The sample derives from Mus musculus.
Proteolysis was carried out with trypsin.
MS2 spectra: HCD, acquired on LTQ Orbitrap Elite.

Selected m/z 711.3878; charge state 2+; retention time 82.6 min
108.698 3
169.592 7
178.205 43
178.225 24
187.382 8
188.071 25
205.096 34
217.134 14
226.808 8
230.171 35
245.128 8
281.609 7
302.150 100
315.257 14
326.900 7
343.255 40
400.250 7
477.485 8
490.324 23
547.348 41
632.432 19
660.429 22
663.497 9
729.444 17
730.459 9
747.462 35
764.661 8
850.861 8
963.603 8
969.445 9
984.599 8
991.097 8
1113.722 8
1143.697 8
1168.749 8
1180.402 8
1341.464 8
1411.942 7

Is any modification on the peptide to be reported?
Yes: a TMT 6/10/11-plex tag on the N-terminus.

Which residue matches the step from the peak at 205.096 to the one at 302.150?
The residue matching the gap of 97.054 is proline (P), residue mass 97.053.

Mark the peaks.
y1 205.096
int PF-CO 217.134
whole tag 230.171
int PF 245.128
y2 302.150
a1 315.257
b1 343.255
b2 490.324
b3 547.348
a4 632.432
b4 660.429
b5-H2O 729.444
b5 747.462

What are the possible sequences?
(tmt)-LFGLSPFEPW, secure, 99%

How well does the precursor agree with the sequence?
Calculated m/z 711.3870 implies an error of +1.2 ppm.

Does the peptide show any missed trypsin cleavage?
No, none.

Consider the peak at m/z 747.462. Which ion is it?
Ion b5 is the peak at m/z 747.462: the first 5 residues (LFGLS), charge 1+.